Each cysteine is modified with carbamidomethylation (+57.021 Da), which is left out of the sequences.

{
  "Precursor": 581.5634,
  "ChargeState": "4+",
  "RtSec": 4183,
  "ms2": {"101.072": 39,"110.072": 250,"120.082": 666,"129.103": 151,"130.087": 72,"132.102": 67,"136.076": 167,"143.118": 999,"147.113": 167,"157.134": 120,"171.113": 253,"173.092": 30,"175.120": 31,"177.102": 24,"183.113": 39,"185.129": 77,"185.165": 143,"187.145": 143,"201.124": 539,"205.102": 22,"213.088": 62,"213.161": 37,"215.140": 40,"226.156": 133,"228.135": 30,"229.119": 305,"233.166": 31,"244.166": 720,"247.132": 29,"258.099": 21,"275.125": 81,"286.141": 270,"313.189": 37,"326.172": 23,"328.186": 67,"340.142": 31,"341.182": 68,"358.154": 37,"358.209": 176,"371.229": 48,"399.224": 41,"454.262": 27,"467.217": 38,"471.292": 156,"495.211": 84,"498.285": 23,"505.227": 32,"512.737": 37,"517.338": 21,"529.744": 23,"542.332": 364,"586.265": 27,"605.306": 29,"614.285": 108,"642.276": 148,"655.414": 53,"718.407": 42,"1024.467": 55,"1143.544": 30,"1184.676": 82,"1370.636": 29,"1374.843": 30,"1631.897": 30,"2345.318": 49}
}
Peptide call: GIDLVFGYHHPDLGFLAINPK
Confidence in the match: high, 99%
PTMs: none
Formula: C111H163N27O28
Precursor error: +3.6 ppm
Intensity explained: 83%
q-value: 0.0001
Measured neutral mass: 2322.224 Da
Residues whose order the peaks leave open: G1-I2, V5-H10, P11-F15
Peak annotations: immonium H (110.072); immonium F (120.082); y1-H2O (129.103); y1-NH3 (130.087); immonium Y (136.076); a2 (143.118); y1 (147.113); int. LA-CO (157.134); b2 (171.113); int. LA (185.129); int. LV-CO (185.165); int. ID-CO (201.124); int. PD (213.088); int. LV (213.161); y2-H2O (226.156); int. IN (228.135); int. ID (229.119); y2 (244.166); int. HH-CO (247.132); int. HH (275.125); b3 (286.141); int. PDL (326.172); int. DLV (328.186); y3-NH3 (341.182); int. GYH (358.154); y3 (358.209); a4 (371.229); b4 (399.224); y4-NH3 (454.262); y4 (471.292); int. GYHH (495.211); y5 (542.332); y6 (655.414); y11 (1184.676)

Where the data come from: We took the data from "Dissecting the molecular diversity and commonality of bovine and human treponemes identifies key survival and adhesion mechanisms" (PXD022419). Conditions of this sample: material: cell pellet. The proteins underwent trypsin digestion. Measured on Q Exactive.